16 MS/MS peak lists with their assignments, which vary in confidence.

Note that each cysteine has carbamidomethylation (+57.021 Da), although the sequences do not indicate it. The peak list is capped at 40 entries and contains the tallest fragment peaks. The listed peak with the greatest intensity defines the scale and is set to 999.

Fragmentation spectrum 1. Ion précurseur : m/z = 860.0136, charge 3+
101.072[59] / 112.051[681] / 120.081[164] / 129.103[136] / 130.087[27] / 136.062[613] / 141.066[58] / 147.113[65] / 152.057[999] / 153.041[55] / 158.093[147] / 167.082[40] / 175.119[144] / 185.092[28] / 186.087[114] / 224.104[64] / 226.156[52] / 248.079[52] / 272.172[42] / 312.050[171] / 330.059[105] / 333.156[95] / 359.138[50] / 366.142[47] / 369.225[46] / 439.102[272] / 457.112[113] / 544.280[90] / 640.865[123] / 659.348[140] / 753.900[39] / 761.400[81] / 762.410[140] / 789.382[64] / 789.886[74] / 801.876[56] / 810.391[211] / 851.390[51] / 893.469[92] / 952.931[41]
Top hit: unassigned
Observed mass: 2577.019 Da

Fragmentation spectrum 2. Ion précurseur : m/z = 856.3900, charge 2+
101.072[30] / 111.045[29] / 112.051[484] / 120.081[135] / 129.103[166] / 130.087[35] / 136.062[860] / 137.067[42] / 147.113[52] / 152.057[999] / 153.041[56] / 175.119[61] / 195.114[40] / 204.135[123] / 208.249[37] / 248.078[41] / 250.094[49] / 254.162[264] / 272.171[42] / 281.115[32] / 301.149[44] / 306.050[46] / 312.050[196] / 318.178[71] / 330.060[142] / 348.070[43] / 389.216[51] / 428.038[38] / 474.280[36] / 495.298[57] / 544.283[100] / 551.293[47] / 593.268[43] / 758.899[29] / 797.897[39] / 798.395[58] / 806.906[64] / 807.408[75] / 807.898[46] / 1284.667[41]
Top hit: RPS[Phospho]IDATNSTAQANGK as its M+1 isotope
Estimated probability: 0.40
Also possible: RPSIDATNS[Phospho]TAQANGK as its M+1 isotope, 0.15; RPSIDATNST[Phospho]AQANGK as its M+1 isotope, 0.10; RPS[Phospho]IDATN[Deamidated]STAQANGK, 0.10
Observed mass: 1710.765 Da (M+1 peak)
What each peak is (first sequence):
imm. Q 101.072
y1-H2O 129.103
y1-NH3 130.087
y1 147.113
y2 204.135
b2 254.162
y3-NH3 301.149
y3 318.178
y4 389.216
b5-H3PO4 551.293
precursor-H3PO4++ 806.906
precursor-H3PO4++ 13C 807.408

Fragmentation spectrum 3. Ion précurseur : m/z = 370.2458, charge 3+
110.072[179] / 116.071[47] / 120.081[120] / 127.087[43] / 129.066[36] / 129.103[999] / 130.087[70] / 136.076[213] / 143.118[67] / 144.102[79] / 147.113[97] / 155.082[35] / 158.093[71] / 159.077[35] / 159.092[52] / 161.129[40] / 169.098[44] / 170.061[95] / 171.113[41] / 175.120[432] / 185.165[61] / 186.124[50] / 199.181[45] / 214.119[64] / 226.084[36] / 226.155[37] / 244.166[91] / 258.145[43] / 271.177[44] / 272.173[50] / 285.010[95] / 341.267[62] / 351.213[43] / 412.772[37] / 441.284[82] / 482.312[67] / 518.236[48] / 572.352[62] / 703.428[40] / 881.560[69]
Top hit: VKGPVR[Methyl]LPTK
Estimated probability: 0.30
Observed mass: 1107.716 Da
What each peak is:
y2-NH3++ 116.071
y1-H2O 129.103
y1-NH3 130.087
y1 147.113
y7++ 412.772
y8++ 441.284
y8 881.560

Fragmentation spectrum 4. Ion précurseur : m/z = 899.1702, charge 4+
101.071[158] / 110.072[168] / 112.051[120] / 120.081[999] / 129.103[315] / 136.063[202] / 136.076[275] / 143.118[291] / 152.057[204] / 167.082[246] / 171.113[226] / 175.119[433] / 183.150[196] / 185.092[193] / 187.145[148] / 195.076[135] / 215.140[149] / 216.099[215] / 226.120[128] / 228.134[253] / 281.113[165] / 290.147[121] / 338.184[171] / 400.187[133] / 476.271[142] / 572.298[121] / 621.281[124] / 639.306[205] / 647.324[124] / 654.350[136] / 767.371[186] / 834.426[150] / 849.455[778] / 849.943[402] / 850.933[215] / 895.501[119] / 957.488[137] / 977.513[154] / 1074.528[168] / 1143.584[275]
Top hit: TGVSQVSLGHPPDWQAQYPSSQPS[Phospho]PLQTAEYR as its M+2 isotope
Estimated probability: 0.55
Observed mass: 3592.652 Da (M+2 peak)
What each peak is:
imm. Q 101.071
imm. H 110.072
imm. Y 136.076
y1 175.119
y2 338.184
b6 572.298
y10++ 621.281
y5 639.306
y6 767.371
y8 977.513
b12-NH3 1143.584

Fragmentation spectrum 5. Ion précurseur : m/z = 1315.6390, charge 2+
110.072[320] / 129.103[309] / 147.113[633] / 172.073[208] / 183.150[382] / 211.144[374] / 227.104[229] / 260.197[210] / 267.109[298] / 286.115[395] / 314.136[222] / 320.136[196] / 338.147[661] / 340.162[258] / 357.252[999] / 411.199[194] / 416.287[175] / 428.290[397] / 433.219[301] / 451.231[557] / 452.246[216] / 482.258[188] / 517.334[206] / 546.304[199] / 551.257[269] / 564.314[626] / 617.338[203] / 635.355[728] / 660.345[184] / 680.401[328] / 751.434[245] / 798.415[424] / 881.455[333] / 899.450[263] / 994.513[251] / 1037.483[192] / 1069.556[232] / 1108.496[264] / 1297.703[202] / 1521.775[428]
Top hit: IPESMPSSHAAPMLCAGVTTYAPLK as its M+1 isotope
Estimated probability: 0.85
Monoisotopic mass: 2628.2750 Da; Source protein: alcohol dehydrogenase (NADP(+)) (NCU08402, Q7SC51); Species: Neurospora crassa; Observed mass: 2629.263 Da (M+1 peak)
What each peak is:
imm. H 110.072
y1-H2O 129.103
y1 147.113
a2 183.150
b2 211.144
y2 260.197
int. PES 314.136
y3 357.252
y4 428.290
int. PSSHAA 551.257
b10 1037.483
b11 1108.496
y14 1521.775

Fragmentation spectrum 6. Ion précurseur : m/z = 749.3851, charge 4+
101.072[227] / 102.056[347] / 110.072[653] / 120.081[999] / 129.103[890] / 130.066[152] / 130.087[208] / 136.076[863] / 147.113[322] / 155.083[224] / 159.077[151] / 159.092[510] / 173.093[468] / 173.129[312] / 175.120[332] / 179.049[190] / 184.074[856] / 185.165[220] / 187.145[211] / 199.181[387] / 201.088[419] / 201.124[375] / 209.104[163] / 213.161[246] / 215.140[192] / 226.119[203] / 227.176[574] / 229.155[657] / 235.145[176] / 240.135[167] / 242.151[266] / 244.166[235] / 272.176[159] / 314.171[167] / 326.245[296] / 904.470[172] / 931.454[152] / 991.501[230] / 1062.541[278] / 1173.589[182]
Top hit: AELVKEYEEATLQWIQASGNSEELKK as its M+1 isotope
Estimated probability: 0.60
Observed mass: 2993.511 Da (M+1 peak)
What each peak is:
imm. Q 101.072
imm. E 102.056
y1-H2O 129.103
y1-NH3 130.087
imm. Y 136.076
y1 147.113
imm. W 159.092
a2 173.093
b2 201.088
b3 314.171
y8 904.470
y9 991.501
y10 1062.541
y11-NH3 1173.589

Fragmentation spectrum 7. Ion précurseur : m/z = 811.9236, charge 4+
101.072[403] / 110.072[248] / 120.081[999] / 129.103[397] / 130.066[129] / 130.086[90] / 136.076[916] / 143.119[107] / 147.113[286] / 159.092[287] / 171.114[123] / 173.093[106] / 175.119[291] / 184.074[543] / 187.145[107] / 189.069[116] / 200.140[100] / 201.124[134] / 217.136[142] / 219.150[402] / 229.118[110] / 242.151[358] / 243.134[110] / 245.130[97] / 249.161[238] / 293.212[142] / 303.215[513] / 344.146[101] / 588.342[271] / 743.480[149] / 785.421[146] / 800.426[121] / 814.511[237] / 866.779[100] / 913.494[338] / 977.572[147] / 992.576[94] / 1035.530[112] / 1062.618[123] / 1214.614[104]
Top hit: FVDDLLEAGITPFITLFHWDLPDGLDKR as its M+1 isotope
Estimated probability: 0.70
Also possible: VTGDDIIIGKTSPINPDNQELGQRTAQHVK, 0.20
The fragments do not clearly separate these candidates.
Observed mass: 3243.665 Da (M+1 peak)
What each peak is (first sequence):
imm. H 110.072
imm. F 120.081
imm. W 159.092
y1 175.119
a2 219.150
int. AGI 242.151
y2 303.215
int. DDL 344.146
y5 588.342
y7 800.426
y8 913.494
y17++ 1035.530
y10 1214.614

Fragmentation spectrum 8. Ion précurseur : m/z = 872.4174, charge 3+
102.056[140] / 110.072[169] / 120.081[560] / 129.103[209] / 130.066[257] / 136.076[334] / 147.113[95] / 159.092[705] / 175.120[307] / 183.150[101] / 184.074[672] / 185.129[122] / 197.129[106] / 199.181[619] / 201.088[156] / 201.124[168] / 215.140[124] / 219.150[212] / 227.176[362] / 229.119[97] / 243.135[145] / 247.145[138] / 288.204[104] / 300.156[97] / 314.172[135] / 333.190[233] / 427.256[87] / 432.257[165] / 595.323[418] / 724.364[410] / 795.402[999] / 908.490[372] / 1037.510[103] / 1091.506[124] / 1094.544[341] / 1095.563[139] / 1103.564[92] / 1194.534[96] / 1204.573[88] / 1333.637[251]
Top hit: LLEALERYDDDWGEIAEYVGTR as its M+2 isotope
Estimated probability: 0.99
Monoisotopic mass: 2612.2395 Da; Source protein: RSC complex subunit (NCU08003, Q7SAN7); Species: Neurospora crassa; Observed mass: 2614.230 Da (M+2 peak)
What each peak is:
imm. E 102.056
imm. Y 136.076
imm. W 159.092
y1 175.120
int. AL 185.129
a2 199.181
int. EA 201.088
int. LE-CO 215.140
b2 227.176
int. LE 243.135
int. GEI 300.156
int. LEA 314.172
y3 333.190
b4 427.256
y4 432.257
y5 595.323
y6 724.364
y7 795.402
y8 908.490
b18++ 1091.506
y10 1094.544
b9 1103.564
b11 1333.637

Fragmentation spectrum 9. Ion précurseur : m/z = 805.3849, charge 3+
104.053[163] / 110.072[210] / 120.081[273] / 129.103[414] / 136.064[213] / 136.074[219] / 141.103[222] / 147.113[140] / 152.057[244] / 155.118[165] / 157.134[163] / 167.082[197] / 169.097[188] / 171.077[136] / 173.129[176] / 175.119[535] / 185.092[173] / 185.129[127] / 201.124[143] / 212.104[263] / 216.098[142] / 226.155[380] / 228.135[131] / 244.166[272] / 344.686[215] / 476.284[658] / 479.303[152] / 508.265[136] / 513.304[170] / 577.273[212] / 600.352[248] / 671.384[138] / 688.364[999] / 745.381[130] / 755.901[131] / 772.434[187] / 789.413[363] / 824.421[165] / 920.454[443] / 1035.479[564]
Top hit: KPS[Phospho]IAPSTTSTNLDMTPDSLTR as its M+1 isotope
Estimated probability: 0.85
Monoisotopic mass: 2412.1244 Da; Source protein: RNA processing factor 1 (NCU00404, Q7RYQ6); Species: Neurospora crassa; Observed mass: 2413.133 Da (M+1 peak)
What each peak is:
imm. M 104.053
int. AP-CO 141.103
int. IA-CO 157.134
int. PS-H2O 167.082
int. AP 169.097
int. SL-CO 173.129
y1 175.119
int. PS 185.092
int. IA 185.129
int. SL 201.124
int. TN 216.098
b2 226.155
int. NL 228.135
y6++ 344.686
y4 476.284
b5-H3PO4 479.303
b5 577.273
y6 688.364
y7 789.413
y8 920.454
y9 1035.479

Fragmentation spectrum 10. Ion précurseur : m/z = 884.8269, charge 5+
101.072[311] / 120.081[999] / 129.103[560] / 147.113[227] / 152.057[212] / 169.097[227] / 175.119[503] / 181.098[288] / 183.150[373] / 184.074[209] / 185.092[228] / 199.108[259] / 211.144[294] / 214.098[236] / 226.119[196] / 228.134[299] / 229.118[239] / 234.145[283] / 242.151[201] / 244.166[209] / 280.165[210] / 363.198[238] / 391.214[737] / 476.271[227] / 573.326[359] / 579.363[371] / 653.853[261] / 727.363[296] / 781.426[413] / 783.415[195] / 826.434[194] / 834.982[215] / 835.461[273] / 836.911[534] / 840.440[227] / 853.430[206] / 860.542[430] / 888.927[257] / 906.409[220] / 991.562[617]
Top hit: LENEQIVESALDEDGTSPTVTAIQTPSVEVEEPRT[Phospho]PIESK as its M+2 isotope
Estimated probability: 0.35
Also possible: LENEQIVESALDEDGTSPTVTAIQTPS[Phospho]VEVEEPRTPIESK as its M+2 isotope, 0.10; LENEQIVESALDEDGTS[Phospho]PTVTAIQTPSVEVEEPRTPIESK as its M+2 isotope, 0.05
Too few site-determining ions to place the modification firmly.
Observed mass: 4419.098 Da (M+2 peak)
What each peak is (first sequence):
imm. Q 101.072
y1-H2O 129.103
y1 147.113
y2 234.145
y4 476.271
y5 573.326
b6 727.363
b7 826.434
y15++ 888.927

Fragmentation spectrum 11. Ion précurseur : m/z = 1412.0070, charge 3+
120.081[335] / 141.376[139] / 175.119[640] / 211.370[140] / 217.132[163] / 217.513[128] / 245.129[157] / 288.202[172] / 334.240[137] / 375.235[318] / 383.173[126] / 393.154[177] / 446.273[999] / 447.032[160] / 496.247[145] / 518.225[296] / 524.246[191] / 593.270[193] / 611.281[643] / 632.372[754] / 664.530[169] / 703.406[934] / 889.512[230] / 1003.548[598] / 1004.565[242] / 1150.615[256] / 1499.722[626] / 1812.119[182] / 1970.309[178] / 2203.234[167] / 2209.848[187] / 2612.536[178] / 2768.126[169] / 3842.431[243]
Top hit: HGDTISPESDTLFVGNMPFSADESVVSDFFNSVASVASLR as its M+2 isotope
Estimated probability: 0.80
Also possible: HGDTISPESDTLFVGN[Deamidated]MPFSADESVVSDFFNSVASVASLR as its M+1 isotope, 0.10
The extra dalton could be deamidation or an isotope peak.
Source protein: Nuclear localization sequence binding protein (NCU03092, Q7SCZ4); Species: Neurospora crassa; Observed mass: 4232.999 Da (M+2 peak)
What each peak is (first sequence):
imm. F 120.081
y1 175.119
int. PF-CO 217.132
int. PF 245.129
y2 288.202
y3 375.235
b4-H2O 393.154
y4 446.273
int. PFSAD 518.225
b5 524.246
b6-H2O 593.270
b6 611.281
y6 632.372
y7 703.406
y9 889.512
y10 1003.548
y11 1150.615
b14 1499.722

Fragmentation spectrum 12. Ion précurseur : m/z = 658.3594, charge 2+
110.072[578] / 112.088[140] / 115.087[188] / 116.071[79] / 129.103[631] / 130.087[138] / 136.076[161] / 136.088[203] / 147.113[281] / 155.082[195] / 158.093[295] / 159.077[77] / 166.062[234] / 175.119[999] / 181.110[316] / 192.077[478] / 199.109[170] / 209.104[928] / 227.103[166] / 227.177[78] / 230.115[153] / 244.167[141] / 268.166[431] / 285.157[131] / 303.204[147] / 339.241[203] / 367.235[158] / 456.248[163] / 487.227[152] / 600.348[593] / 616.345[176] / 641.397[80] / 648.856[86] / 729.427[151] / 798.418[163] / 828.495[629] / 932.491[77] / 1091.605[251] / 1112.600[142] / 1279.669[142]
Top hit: DTNRPTLISAAR as its M+1 isotope
Estimated probability: 0.85
Monoisotopic mass: 1313.7052 Da; Source protein: Gephyrin (NCU09746, V5IMB4); Species: Neurospora crassa; Observed mass: 1314.704 Da (M+1 peak)
What each peak is:
imm. R-NH3 112.088
y1-NH3 158.093
y1 175.119
int. SAA 230.115
b8++ 456.248
b4 487.227
y11++ 600.348
precursor-H2O++ 648.856
b7 798.418
y8 828.495

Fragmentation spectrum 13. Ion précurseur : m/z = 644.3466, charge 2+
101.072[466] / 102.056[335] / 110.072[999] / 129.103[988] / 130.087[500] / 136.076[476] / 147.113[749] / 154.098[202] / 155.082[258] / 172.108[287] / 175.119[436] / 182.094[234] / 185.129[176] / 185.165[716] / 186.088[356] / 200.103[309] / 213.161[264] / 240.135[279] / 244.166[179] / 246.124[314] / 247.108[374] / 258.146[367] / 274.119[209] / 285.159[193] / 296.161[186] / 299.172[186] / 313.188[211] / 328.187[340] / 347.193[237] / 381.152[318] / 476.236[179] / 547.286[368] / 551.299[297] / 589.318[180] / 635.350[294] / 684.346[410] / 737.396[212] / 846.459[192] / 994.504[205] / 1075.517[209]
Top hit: QALQEKLEAEK as its M+1 isotope
Estimated probability: 0.65
Also possible: QALQ[Deamidated]EKLEAEK, 0.35
The extra dalton could be deamidation or an isotope peak.
Source protein: Heat shock protein hsp88 (hsp88, O74225); Species: Neurospora crassa; Observed mass: 1286.679 Da (M+1 peak)
What each peak is (first sequence):
a1 101.072
imm. E 102.056
y1-H2O 129.103
y1-NH3 130.087
y1 147.113
a2 172.108
b2-H2O 182.094
b2 200.103
y2-H2O 258.146
b3-NH3 296.161
b3 313.188
y3 347.193
y4 476.236
y5 589.318
y7 846.459

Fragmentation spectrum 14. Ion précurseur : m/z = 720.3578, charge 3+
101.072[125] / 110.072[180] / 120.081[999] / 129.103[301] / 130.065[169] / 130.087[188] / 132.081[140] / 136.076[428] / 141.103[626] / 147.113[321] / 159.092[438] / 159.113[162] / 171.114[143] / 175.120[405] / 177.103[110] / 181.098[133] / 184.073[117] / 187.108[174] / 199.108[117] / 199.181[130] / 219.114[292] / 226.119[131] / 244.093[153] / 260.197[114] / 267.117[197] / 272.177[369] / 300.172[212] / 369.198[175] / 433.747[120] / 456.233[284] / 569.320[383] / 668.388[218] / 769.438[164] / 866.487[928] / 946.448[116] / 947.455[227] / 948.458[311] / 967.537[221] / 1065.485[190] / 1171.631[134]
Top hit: IWSVDQEEGFTPTVLSGHR as its M+1 isotope
Estimated probability: 0.98
Monoisotopic mass: 2157.0491 Da; Source protein: Periodic tryptophan protein 2 homolog (B18D24.40, Q9C270); Species: Neurospora crassa; Observed mass: 2158.052 Da (M+1 peak)
What each peak is:
imm. Q 101.072
imm. H 110.072
imm. F 120.081
imm. W 159.092
int. SV-CO 159.113
int. TP-CO 171.114
y1 175.120
int. TP-H2O 181.098
int. SV 187.108
int. TP 199.108
int. DQ 244.093
a2 272.177
b2 300.172
y3 369.198
y8++ 433.747
y4 456.233
y5 569.320
y6 668.388
y7 769.438
y8 866.487
y9 967.537
y11 1171.631

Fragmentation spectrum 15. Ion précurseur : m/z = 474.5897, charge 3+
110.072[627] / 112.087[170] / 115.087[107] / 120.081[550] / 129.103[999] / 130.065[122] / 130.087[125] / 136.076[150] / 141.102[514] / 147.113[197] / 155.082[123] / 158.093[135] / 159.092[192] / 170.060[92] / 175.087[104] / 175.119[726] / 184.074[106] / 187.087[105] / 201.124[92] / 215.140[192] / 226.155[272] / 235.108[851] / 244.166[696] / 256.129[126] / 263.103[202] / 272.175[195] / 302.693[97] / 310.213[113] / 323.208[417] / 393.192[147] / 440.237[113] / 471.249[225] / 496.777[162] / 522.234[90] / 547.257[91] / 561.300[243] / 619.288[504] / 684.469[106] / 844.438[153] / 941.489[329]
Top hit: PPGTKPPKPESMR
Estimated probability: 0.99
Monoisotopic mass: 1420.7497 Da; Precursor error: -1.7 ppm; Source protein: Adenylyl cyclase-associated protein (NCU08008, Q7SAN3); Species: Neurospora crassa; Observed mass: 1420.747 Da
What each peak is:
imm. R-NH3 112.087
y1-NH3 158.093
y1 175.119
int. PGT 256.129
int. KPP 323.208
y3 393.192
y8++ 471.249
y4 522.234
b6-NH3 561.300
y5 619.288
y7 844.438
y8 941.489

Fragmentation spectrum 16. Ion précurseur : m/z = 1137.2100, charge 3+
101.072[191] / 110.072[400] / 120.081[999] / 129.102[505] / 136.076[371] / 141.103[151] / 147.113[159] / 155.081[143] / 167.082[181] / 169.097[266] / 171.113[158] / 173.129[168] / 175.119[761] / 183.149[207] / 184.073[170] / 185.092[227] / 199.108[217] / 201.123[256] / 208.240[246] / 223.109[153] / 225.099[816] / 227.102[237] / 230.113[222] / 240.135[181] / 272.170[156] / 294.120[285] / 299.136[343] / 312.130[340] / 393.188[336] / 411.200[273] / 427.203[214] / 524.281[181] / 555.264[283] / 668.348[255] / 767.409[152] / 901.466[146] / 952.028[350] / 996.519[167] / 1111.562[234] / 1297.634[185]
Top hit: SHSVISAGS[Phospho]PTSTVLASGYDLSVDQTVIQHDR as its M+2 isotope
Estimated probability: 0.50
Also possible: SHSVISAGSPTS[Phospho]TVLASGYDLSVDQTVIQHDR as its M+2 isotope, 0.10; SHSVIS[Phospho]AGSPTSTVLASGYDLSVDQTVIQHDR as its M+2 isotope, 0.10; SHSVISAGSPTSTVLAS[Phospho]GYDLSVDQTVIQHDR as its M+2 isotope, 0.10
Too few site-determining ions to place the modification firmly.
Observed mass: 3408.608 Da (M+2 peak)
What each peak is (first sequence):
imm. Q 101.072
imm. H 110.072
imm. Y 136.076
int. PT-CO 171.113
int. IS-CO 173.129
y1 175.119
int. PT 199.108
int. IS 201.123
b2 225.099
int. QT 230.113
b3-H2O 294.120
b3 312.130
b4-H2O 393.188
b4 411.200
y3 427.203
b5 524.281
y4 555.264
y5 668.348
y6 767.409
y8 996.519
y9 1111.562
y11 1297.634

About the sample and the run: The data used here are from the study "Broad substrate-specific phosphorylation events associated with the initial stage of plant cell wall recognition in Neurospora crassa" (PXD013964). The analysed material came from Neurospora crassa. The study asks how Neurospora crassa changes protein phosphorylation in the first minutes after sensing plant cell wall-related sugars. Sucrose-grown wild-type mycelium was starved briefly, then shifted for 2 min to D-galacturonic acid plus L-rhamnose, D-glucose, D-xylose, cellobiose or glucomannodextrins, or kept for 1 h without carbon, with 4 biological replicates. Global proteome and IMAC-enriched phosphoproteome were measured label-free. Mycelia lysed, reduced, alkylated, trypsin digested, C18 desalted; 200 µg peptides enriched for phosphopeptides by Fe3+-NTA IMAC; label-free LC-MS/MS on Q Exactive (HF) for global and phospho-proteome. The peptides come from proteins digested with trypsin.